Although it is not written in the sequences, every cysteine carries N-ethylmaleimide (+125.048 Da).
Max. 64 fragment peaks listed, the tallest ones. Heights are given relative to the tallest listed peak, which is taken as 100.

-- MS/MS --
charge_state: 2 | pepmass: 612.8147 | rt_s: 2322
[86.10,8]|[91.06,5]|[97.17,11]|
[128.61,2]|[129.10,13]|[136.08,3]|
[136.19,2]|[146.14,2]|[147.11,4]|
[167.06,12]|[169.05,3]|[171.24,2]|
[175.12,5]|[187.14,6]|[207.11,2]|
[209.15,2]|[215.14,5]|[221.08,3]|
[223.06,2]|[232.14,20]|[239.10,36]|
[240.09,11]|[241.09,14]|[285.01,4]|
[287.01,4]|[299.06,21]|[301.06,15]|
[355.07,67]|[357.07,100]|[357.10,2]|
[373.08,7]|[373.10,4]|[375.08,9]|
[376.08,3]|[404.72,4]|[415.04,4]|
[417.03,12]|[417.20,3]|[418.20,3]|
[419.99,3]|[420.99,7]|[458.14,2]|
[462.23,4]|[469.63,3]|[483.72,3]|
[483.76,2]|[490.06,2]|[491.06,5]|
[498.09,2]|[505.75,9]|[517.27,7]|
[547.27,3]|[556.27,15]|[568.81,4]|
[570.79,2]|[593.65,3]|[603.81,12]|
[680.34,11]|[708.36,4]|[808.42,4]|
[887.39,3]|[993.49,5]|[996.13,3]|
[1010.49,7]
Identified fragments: y1 175.12, y2 232.14, y4 418.20, y5 517.27, y6 680.34, y7 808.42, y7++ 404.72, y8++ 462.23, y9 1010.49, y9++ 505.75, y10++ 556.27, b2 215.14, b4 417.20, b6 708.36, b9 993.49, y10-H2O++ 547.27, a2 187.14, prec-H2O++ 603.81, L/I immonium 86.10, Y immonium 136.08
Candidates: {"ITSDKYVADGR": "confident"}
Share of listed intensity explained: 25%
Backbone bonds with an ion: 9 of 10
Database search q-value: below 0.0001
Order taken from the database: A8-D9

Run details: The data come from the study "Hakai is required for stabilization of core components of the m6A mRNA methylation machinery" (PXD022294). Sample source (organism): Drosophila melanogaster. The protease used was trypsin. Spectra were acquired by HCD fragmentation; the instrument was Q Exactive Plus.